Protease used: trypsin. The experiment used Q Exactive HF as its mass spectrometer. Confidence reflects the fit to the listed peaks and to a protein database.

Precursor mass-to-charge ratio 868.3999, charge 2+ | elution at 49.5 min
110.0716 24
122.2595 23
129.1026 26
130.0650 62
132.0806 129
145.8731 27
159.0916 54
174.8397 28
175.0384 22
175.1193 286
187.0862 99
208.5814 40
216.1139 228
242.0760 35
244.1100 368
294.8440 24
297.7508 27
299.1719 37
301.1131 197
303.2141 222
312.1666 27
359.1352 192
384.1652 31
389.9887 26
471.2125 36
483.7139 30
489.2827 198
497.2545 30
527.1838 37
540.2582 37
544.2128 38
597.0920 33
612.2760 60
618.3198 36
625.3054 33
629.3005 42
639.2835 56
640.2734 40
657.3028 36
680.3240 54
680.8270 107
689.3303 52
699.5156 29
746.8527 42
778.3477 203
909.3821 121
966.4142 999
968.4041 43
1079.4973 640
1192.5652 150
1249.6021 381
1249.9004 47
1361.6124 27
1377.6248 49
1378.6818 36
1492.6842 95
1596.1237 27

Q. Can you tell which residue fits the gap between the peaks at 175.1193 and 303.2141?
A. The gap equals 128.0948 and corresponds to lysine (K), which has a residue mass of 128.0950.

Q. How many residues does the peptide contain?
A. Its length is 15 residues.

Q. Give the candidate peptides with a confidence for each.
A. GWDQGLLGMC[+57.0215]EGEKR
Posterior probability: 99%

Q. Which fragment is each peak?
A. 966.4142 = y8 | 1079.4973 = y9 | 1249.6021 = y11 | 244.1100 = b2 | 175.1193 = y1 | 216.1139 = a2 | 303.2141 = y2 | 778.3477 = y6 | 489.2827 = y4 | 301.1131 = int DQG | 359.1352 = b3 | 1192.5652 = y10 | 909.3821 = y7 | 680.8270 = y12-NH3²⁺ | 1492.6842 = y13 | 639.2835 = b6-H2O | 680.3240 = y12-H2O²⁺ | 159.0916 = W immonium | 689.3303 = y12²⁺ | 746.8527 = y13²⁺ | 629.3005 = a6 | 640.2734 = b6-NH3 | 544.2128 = b5 | 527.1838 = b5-NH3 | 540.2582 = y9²⁺ | 299.1719 = int QGL | 618.3198 = y5 | 657.3028 = b6 | 625.3054 = y11²⁺ | 483.7139 = y8²⁺

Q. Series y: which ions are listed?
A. y1, y2, y4, y5, y6, y7, y8, y9, y10, y11, y12 and y13.

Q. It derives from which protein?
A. Peptidyl-prolyl cis-trans isomerase FKBP2 (FKBP2, P26885), residues 88 to 102.

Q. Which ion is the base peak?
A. What appears at m/z 966.4142 is y8, namely the last 8 residues (GMCEGEKR), charge 1+.